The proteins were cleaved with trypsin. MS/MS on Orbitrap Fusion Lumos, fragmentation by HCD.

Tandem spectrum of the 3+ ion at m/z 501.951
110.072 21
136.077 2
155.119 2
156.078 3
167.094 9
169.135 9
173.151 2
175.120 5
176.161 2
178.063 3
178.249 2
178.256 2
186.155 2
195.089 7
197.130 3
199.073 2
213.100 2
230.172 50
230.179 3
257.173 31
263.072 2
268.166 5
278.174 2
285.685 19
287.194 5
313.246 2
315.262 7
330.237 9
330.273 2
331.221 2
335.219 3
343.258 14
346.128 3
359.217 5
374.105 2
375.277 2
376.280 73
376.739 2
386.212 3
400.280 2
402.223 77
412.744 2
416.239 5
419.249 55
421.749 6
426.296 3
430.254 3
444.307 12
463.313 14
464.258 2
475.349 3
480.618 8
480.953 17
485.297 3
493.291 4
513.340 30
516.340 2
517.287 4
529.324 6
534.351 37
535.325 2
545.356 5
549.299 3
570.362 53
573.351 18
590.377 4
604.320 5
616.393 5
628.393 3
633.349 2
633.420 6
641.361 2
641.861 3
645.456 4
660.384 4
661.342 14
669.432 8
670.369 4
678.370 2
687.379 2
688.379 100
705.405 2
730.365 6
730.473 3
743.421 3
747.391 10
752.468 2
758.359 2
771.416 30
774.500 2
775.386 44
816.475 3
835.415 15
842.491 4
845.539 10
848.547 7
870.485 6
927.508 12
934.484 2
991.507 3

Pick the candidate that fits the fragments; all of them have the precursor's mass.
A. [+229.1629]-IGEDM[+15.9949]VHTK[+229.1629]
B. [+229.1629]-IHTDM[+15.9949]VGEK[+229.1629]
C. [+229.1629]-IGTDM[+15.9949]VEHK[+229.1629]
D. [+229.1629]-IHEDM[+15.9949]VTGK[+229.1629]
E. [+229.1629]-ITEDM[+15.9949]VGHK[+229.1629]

Select E ([+229.1629]-ITEDM[+15.9949]VGHK[+229.1629]). b and y ions that find a matching peak: 4 for A, 2 for B, 6 for C, 4 for D and 15 for E.

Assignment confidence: 99%
Marked peaks:
  110.072 imm H
  167.094 int GH-CO
  195.089 int GH
  230.172 cleaved tag
  257.173 y2 2+
  263.072 int DM[+15.9949]
  285.685 y3 2+
  315.262 a1
  335.219 y4 2+
  343.258 b1
  346.128 int TED
  376.280 y1
  426.296 b2-H2O
  444.307 b2
  480.618 parent-CH4SO 3+
  513.340 y2
  545.356 a3
  570.362 y3
  573.351 b3
  660.384 a4
  669.432 y4
  670.369 b4-H2O
  688.379 b4
  752.468 y5-CH4SO
  771.416 b5-CH4SO
  816.475 y5
  835.415 b5
  870.485 b6-CH4SO
  927.508 b7-CH4SO
  934.484 b6
  991.507 b7